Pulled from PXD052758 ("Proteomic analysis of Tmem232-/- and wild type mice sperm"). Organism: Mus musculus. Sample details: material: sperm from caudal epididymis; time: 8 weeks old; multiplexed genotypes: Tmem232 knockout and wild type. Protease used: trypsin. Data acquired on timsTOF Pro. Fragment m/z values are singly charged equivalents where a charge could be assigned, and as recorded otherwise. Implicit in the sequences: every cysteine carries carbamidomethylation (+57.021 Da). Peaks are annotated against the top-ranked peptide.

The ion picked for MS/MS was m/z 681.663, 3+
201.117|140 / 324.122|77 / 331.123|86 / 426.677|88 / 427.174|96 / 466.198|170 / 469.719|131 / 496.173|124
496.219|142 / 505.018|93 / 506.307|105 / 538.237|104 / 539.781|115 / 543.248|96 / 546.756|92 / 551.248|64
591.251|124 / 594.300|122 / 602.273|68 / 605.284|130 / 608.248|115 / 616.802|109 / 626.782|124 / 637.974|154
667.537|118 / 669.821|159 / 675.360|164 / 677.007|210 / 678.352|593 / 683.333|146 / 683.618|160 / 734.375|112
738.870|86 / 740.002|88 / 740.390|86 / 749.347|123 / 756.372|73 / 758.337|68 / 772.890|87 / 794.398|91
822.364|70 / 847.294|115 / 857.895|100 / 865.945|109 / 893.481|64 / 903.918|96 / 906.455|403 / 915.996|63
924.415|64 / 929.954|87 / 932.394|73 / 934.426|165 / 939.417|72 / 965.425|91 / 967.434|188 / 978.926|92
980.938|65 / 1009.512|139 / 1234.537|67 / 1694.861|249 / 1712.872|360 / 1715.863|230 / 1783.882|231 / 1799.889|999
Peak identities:
- 506.31: y4
- 678.35: y6
- 906.46: y8
- 539.78: y10++
- 772.89: y14++
- 1712.87: y16
- 1799.89: y17
- 331.12: b3
- 426.68: b8++
- 965.43: b9
- 626.78: b12++
- 1694.86: y16-H2O
- 1234.54: b12-H2O
Top hit: DQSPASHEIATN(+0.98)LGDFALR
Match confidence: 50%
Not ruled out: DQSPASHEIATN(+0.98)LGDFAIR (50%)
Mass alone cannot separate the I and L versions.